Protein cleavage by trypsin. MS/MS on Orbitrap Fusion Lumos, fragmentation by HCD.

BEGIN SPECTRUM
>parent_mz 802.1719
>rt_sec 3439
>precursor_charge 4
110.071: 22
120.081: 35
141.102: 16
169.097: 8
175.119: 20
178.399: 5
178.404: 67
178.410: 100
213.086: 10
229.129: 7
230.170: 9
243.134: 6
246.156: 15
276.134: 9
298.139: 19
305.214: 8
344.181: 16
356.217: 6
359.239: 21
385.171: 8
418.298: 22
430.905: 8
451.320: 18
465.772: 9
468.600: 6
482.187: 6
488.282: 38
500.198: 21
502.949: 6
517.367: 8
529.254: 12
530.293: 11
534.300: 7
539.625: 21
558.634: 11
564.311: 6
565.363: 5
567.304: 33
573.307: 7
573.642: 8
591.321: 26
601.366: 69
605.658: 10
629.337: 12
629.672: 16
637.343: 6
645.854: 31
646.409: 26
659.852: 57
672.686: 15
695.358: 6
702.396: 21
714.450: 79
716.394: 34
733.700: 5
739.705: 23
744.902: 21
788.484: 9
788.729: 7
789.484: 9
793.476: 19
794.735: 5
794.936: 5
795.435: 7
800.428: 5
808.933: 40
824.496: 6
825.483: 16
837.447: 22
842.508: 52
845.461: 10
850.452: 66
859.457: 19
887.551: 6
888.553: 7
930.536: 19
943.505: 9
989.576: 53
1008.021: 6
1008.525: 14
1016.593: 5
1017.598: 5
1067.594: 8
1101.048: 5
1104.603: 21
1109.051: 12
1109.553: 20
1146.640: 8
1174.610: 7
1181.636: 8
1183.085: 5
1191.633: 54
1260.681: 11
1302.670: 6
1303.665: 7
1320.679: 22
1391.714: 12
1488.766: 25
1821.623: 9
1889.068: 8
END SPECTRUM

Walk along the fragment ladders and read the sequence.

With a charge of 4+, the precursor at m/z 802.1719 amounts to 3204.658 Da as a neutral molecule.

y ladder (C-terminus first), start = water + proton (19.018):
y1 175.119: +156.101 = R
y2 246.156: +71.037 = A
y3 359.239: +113.083 = L/I
y4 488.282: +129.043 = E
y5 601.366: +113.084 = L/I
y6 714.450: +113.084 = L/I
y7 842.508: +128.058 = Q
y8 989.576: +147.068 = F
y9 1104.603: +115.027 = D
y10 1191.633: +87.030 = S
y11 1320.679: +129.046 = E
y12 1391.714: +71.035 = A
y13 1488.766: +97.052 = P
From: last y ion; to: whole peptide (MH+); difference: 1716.90 = a gap, not read here

Reading the b ions from the N-terminus, with a proton (1.007) as the start:
b1 418.298: +417.291 = L/I with the terminal +304.21
b2 517.367: +99.069 = V
b3 646.409: +129.042 = E
b4 793.476: +147.067 = F
b5 930.536: +137.060 = H
b6 1067.594: +137.058 = H
b7 1181.636: +114.042 = N

Between the cleavages of b 1181.636 and y 1488.766, by the precursor mass: 536.27 = a gap, not read here

That gives [+304.2071]-LVEFHHN(536.27 Da)PAESDFQLLELAR; these steps do not settle the rest. Each L may be isoleucine.

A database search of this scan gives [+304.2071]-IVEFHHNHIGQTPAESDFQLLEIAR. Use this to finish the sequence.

The gap of 536.27 is HIGQT, calculated 536.271.
Whole peptide: calculated 3204.664 Da, measured 3204.658.

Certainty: 99%
Peak labels: 714.450 [y6]; 601.366 [y5]; 850.452 [b12-H2O++]; 659.852 [b8++]; 1191.633 [y10]; 989.576 [y8]; 842.508 [y7]; 808.933 [b11++]; 488.282 [y4]; 120.081 [imm F]; 716.394 [b9++]; 646.409 [b3]; 591.321 [b7++]; 1488.766 [y13]; 739.705 [b17+++]; 110.071 [imm H]; 418.298 [b1]; 1320.679 [y11]; 500.198 [int PAESD]; 1104.603 [y9]; 359.239 [y3]; 539.625 [b11+++]; 744.902 [b10++]; 175.119 [y1]; 1109.553 [b17++ isotope]; 793.476 [b4]; 859.457 [b12++]; 298.139 [int PAE]; 930.536 [b5]; 825.483 [y7-NH3]; 141.102 [int PA-CO]; 629.672 [b14+++ isotope]; 246.156 [y2]; 1008.525 [b15++ isotope]; 1391.714 [y12]; 1109.051 [b17++]; 629.337 [b14+++]; 605.658 [b13+++]; 465.772 [b5++]; 276.134 [int FQ]; 943.505 [b14++]; 1067.594 [b6]; 573.642 [b12+++ isotope]; 305.214 [cleaved tag]; 169.097 [int PA]; 1181.636 [b7]; 517.367 [b2]; 385.171 [int PAES]; 788.729 [b18+++]; 573.307 [b12+++]; 229.129 [y2-NH3]; 1303.665 [y11-H2O isotope]; 534.300 [b6++]; 1174.610 [y10-NH3]; 1302.670 [y11-H2O]; 1008.021 [b15++]; 243.134 [int LE]; 824.496 [y7-H2O]; 356.217 [int LLE]; 800.428 [b11-NH3++]